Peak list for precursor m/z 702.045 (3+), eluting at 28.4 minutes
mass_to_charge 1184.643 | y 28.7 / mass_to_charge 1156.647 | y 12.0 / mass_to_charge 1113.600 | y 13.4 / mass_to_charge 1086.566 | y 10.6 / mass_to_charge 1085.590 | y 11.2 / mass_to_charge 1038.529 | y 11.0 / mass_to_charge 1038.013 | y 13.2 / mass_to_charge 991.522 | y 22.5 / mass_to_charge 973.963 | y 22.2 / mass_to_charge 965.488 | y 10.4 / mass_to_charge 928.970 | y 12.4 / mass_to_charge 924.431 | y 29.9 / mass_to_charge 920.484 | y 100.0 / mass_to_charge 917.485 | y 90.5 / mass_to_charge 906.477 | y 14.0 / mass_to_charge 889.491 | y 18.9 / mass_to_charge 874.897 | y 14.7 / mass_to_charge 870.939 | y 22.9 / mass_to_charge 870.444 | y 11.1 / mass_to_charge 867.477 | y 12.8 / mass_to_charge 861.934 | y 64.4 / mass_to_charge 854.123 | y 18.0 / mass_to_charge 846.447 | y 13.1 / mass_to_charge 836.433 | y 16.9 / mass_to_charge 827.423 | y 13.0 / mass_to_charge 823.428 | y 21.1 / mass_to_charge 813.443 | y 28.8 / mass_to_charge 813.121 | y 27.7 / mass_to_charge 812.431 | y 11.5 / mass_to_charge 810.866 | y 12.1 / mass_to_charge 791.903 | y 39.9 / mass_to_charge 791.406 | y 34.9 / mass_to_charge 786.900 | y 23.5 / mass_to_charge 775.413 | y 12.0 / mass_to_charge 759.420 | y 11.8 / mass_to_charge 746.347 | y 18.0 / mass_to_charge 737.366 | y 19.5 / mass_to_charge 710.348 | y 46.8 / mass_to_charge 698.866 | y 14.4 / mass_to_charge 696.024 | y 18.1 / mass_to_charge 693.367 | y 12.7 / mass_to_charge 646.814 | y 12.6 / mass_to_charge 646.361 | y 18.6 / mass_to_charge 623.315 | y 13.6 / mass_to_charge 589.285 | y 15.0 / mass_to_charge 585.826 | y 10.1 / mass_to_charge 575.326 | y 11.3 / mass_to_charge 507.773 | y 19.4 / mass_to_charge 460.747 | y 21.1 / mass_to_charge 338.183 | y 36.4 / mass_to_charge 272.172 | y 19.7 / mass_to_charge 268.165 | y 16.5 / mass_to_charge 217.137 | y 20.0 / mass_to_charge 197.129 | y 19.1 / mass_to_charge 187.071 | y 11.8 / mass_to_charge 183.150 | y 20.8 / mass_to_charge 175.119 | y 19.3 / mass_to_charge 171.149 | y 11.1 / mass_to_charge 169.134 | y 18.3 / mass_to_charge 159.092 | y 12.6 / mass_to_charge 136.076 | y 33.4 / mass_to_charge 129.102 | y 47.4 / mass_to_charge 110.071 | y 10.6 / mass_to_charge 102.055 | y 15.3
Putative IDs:
* YVIRQDAAPVAPISGIDYR (99%)
Modified residues: none | Chemical formula: C95H150N26O28 | Calculated monoisotopic mass: 2103.1113 Da | Order taken from the database: Y1-R4, Q5-D6, G15-D17
Ion assignments: 136.076: Y immonium, 175.119: y1, 268.165: int APV, 338.183: y2, 460.747: y8(2+), 507.773: b9(2+), 623.315: y5, 710.348: y6, 775.413: b6, 786.900: y15(2+), 823.428: y7, 846.447: b7, 889.491: a8, 917.485: b8, 920.484: y8, 991.522: y9, 1113.600: b10, 1156.647: a11, 1184.643: b11

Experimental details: The sample was sourced from Akkermansia muciniphila ATCC BAA-835. Recorded for this sample: strain: MucT (ATCC BAA-835); material: cells; medium: basal medium; treatment: vehicle control; time: 21 h. Proteins were proteolysed with trypsin. How were the spectra acquired? On Orbitrap Exploris 480, using HCD.